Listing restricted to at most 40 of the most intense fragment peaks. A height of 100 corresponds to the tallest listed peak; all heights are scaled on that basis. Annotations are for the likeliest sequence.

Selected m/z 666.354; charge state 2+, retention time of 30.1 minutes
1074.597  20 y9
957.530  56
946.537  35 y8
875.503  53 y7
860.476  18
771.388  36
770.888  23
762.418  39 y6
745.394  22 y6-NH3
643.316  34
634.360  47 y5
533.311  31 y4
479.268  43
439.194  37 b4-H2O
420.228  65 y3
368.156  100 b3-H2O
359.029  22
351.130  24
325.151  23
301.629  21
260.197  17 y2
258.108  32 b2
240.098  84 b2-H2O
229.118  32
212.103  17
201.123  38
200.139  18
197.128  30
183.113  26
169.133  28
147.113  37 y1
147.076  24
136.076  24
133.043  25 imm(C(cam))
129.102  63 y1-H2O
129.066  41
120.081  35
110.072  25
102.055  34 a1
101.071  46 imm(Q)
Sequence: EQQALQTIC[+57.0215]LK
Estimated probability: 99%
Mods: carbamidomethylation on C9; Molecular formula: C56H98N16O19S; Calculated monoisotopic mass: 1330.6915 Da; Explained intensity: 55%; Precursor neutral mass: 1330.693 Da; Order not shown by the fragments: E1-Q2

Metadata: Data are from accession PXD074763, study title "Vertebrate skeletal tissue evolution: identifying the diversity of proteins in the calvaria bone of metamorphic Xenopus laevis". The sample originates from Xenopus laevis. The sample: material: calvaria bone (frontoparietal); time: stage NF60 (metamorphic tadpole). The sample was digested using trypsin. The instrument was Q Exactive HF-X, and the fragmentation method was HCD.